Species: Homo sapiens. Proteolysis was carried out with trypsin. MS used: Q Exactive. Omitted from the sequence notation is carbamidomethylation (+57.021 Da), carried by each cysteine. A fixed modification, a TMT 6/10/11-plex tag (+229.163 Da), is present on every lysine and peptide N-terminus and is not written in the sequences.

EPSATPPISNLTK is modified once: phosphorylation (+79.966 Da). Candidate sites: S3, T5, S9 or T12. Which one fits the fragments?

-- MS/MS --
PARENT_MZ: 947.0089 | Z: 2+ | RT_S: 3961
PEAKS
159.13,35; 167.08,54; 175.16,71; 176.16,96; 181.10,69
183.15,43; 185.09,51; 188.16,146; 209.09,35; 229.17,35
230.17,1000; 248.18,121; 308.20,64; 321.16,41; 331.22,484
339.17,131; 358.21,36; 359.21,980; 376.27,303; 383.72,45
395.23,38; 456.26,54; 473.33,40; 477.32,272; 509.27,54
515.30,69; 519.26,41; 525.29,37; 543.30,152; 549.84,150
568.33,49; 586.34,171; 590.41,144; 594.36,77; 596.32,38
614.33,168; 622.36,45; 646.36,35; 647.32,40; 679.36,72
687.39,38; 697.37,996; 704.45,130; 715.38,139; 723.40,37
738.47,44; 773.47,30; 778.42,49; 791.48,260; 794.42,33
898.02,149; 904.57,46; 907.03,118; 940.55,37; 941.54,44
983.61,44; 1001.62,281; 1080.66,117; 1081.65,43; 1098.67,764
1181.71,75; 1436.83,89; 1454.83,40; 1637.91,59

When tested against b3 at 543.30 and b4 at 614.33, the placement at T5 holds and the placement at S3 does not. The site that agrees with y5 at 791.48, y7 at 1001.62 and y8 at 1098.67 is T5 and not S9. Judged by y2 at 477.32, y7 at 1001.62 and y8 at 1098.67, the fit is to T5 and not to T12. The modification is assigned to T5: EPSAT[Phospho]PPISNLTK.

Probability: 99%
Identified fragments: cleaved tag = 230.17, b5-H3PO4 = 697.37, b1 = 359.21, y8 = 1098.67, a1 = 331.22, y1 = 376.27, y7 = 1001.62, y2 = 477.32, y5 = 791.48, a4 = 586.34, b4 = 614.33, b3 = 543.30, y8^2 = 549.84, precursor-H3PO4^2 = 898.02, y3 = 590.41, y4 = 704.45, y8-H2O = 1080.66, y12-H3PO4 = 1436.83, y9-H3PO4 = 1181.71, a3 = 515.30, PPI internal = 308.20, PPISN internal = 509.27, b2 = 456.26, PS-H2O internal = 167.08, PS internal = 185.09, y6 = 904.57, PPISNL internal = 622.36, y7-H2O = 983.61, y8-NH3 = 1081.65, PPIS internal = 395.23, b4-H2O = 596.32, b3-H2O = 525.29, b6-H3PO4 = 794.42, y5-H2O = 773.47